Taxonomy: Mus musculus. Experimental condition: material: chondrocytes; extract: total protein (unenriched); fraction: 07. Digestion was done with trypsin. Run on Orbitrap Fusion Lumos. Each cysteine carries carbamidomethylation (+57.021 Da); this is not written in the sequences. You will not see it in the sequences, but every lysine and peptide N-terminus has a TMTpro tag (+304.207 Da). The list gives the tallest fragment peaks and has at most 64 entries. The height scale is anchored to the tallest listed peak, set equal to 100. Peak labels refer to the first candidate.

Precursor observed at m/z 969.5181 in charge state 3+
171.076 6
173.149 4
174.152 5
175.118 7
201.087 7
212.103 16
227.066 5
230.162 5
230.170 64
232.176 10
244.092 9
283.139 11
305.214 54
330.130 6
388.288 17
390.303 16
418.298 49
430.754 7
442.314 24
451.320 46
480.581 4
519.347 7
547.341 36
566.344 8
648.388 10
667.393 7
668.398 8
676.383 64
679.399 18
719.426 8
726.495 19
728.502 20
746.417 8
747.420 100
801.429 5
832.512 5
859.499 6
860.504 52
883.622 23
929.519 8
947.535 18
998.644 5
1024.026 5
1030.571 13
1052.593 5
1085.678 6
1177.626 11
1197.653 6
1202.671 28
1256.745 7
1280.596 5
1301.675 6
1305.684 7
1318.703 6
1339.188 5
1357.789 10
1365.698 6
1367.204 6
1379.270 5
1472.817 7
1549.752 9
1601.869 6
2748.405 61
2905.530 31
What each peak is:
201.087 → EA internal
305.214 → cleaved tag
330.130 → EEA internal
390.303 → a1
418.298 → b1
442.314 → y2^2
451.320 → y1
519.347 → a2
547.341 → b2
648.388 → a3
676.383 → b3
679.399 → y7^2
719.426 → a4
747.420 → b4
801.429 → y9^2
832.512 → a5
860.504 → b5
883.622 → y2
929.519 → b6-H2O
947.535 → b6
998.644 → y3
1024.026 → y14^2
1030.571 → b7-H2O
1085.678 → y4
1177.626 → b8
1256.745 → y6
1305.684 → b10
1357.789 → y7
1472.817 → y8
1549.752 → b12
1601.869 → y9
Likeliest peptide: LEEALSTEGAEDTGNSDKK
Reliability: confident
Mods: only the fixed ones
Elemental formula: C104[13C]21H207N25[15N]6O46
Calculated monoisotopic mass: 2905.5338 Da
Precursor mass error: -0.5 ppm
Matched intensity: 61%
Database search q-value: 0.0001
Protein: Protein phosphatase 1G (Ppm1g, Q61074)
Protein positions: 519-537
Protein's organism: Mus musculus
Measured neutral mass: 2905.532 Da
Order taken from the database: T7-E8, G9-A10, G14-N15